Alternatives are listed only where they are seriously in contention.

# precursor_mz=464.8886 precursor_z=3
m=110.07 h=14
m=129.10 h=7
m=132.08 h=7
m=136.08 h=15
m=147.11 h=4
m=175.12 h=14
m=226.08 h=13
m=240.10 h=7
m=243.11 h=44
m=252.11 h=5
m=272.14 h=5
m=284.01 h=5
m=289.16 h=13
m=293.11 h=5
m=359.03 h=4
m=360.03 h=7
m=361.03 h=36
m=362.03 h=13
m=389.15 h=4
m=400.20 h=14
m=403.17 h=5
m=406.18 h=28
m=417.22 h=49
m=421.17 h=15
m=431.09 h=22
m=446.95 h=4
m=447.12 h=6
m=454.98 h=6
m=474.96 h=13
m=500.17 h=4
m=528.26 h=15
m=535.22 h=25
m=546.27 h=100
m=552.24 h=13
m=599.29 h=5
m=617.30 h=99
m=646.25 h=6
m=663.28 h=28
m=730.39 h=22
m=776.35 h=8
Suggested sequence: (ac)-AQYEELAEQNR
P(correct): 90%
Mods: acetylation on the N-terminus; Chemical formula: C58H89N17O23; Mass error: +8.8 ppm; Intensity explained: 61%; Taxon: Homo sapiens; Observed mass: 1391.644 Da; Order taken from the database: A1-E5
Peak identities: 546.27 -> y4; 617.30 -> y5; 417.22 -> y3; 243.11 -> QN internal; 730.39 -> y6; 528.26 -> y4-H2O; 421.17 -> QYE internal; 136.08 -> Y immonium; 175.12 -> y1; 400.20 -> y3-NH3; 289.16 -> y2; 776.35 -> b6; 646.25 -> b5-NH3; 403.17 -> QYE-H2O internal; 272.14 -> y2-NH3; 293.11 -> YE internal; 599.29 -> y5-H2O

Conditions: Sample from Homo sapiens. Proteins were subjected to digestion with trypsin. Fragmentation: HCD.